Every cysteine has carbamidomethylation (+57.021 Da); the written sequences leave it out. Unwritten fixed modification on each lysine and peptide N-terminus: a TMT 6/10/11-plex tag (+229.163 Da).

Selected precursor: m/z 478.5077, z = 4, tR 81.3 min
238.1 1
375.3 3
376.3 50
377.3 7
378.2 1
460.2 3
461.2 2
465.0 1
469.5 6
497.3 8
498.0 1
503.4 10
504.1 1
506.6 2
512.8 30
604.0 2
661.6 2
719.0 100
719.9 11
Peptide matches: {"FVDTVHMFDDVK": "99%"}
Mods: only the fixed ones
Precursor mass error: +0.2 ppm
Intensity explained: 63%
Backbone bonds with an ion: 3 of 11
Source protein: D-fructose 1,6-bisphosphatase class 2/sedoheptulose 1,7-bisphosphatase (Synpcc7942_0505, Q31QY2)
Position in protein: 329-340
Neutral mass: 1910.002 Da
Fragment ions: y1 +K (376.3), b8++ (604.0), b10++ +DD (719.0)

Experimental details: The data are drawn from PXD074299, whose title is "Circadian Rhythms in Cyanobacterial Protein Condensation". The sample was obtained from Synechococcus elongatus PCC 7942 = FACHB-805. Conditions of this sample: strain: PCC 7942; time: dawn; extract: insoluble pellet fraction. Enzymatic digestion was performed using trypsin. Note that the data were acquired on Orbitrap Fusion Lumos with CID fragmentation. Low-resolution MS/MS; allow 0.5 m/z on fragment masses.